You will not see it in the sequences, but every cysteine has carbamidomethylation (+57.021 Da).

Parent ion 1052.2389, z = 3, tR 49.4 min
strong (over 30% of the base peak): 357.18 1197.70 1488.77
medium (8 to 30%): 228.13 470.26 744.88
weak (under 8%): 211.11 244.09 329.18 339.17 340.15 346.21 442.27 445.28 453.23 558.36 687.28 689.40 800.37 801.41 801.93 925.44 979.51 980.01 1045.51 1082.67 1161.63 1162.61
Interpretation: LICEDGKHVIKQDQKYDCLARLIIPK at M+1
Conf.: 60%
Other contenders: none
Observed mass: 3153.695 Da (M+1 peak)
Marked peaks: no ion series assigned

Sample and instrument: Sample origin: Homo sapiens. Fragmentation type: HCD.